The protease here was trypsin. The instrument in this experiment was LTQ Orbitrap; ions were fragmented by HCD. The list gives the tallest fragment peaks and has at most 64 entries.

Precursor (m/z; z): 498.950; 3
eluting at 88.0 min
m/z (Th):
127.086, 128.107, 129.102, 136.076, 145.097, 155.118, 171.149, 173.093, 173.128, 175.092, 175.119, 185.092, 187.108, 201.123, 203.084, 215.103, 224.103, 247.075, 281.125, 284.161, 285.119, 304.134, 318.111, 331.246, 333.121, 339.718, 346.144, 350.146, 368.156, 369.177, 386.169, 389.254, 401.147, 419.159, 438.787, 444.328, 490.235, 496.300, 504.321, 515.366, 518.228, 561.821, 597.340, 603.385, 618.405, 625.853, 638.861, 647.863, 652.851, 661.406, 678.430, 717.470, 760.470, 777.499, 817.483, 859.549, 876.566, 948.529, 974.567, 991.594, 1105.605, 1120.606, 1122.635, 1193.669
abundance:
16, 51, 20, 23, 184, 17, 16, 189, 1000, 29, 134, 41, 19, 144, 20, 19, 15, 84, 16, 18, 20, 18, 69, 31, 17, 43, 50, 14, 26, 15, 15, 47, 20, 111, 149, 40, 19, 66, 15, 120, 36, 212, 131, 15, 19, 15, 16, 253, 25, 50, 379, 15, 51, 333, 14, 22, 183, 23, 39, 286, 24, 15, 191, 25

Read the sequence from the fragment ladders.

For precursor m/z 498.950 and charge 3+: neutral mass 1493.828 Da.

Series: y; read from: C-terminus; start: water plus a proton (19.018):
y1 175.119: +156.101 = R
y2 331.246: +156.127 = K(+28.03)
y3 444.328: +113.082 = L/I
y4 515.366: +71.038 = A
y5 678.430: +163.064 = Y
y6 777.499: +99.069 = V
y7 876.566: +99.067 = V
y8 991.594: +115.028 = D
y9 1122.635: +131.041 = M
y10 1193.669: +71.034 = A
Gap between the last y ion and the whole peptide (MH+): 301.17 = a gap, left open

Putting the steps together: <301.17>AMDVVYALK[Dimethyl]R. This is not a full sequence. L stands for leucine or isoleucine, which have the same mass.

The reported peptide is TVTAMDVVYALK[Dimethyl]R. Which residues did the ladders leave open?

Gap 301.17 -> TVT (301.164)
Peptide mass: 1493.828 Da (calculated).

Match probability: 90%
What each peak is: {"136.076": "imm Y", "145.097": "int(TA-CO)", "173.093": "int(TA)", "173.128": "a2", "175.092": "int(AM-CO)", "175.119": "y1", "187.108": "int(DV-CO)", "201.123": "b2", "203.084": "int(AM)", "215.103": "int(DV)", "247.075": "int(MD)", "284.161": "b3-H2O", "304.134": "int(TAM)", "318.111": "int(AMD)", "331.246": "y2", "339.718": "y5^2+", "346.144": "int(MDV)", "389.254": "y6^2+", "419.159": "int(TAMD)", "438.787": "y7^2+", "444.328": "y3", "496.300": "y8^2+", "504.321": "int(YALK[Dimethyl])", "515.366": "y4", "561.821": "y9^2+", "597.340": "y10^2+", "638.861": "y11-H2O^2+", "647.863": "y11^2+", "661.406": "y5-NH3", "678.430": "y5", "760.470": "y6-NH3", "777.499": "y6", "876.566": "y7", "974.567": "y8-NH3", "991.594": "y8", "1105.605": "y9-NH3", "1122.635": "y9", "1193.669": "y10"}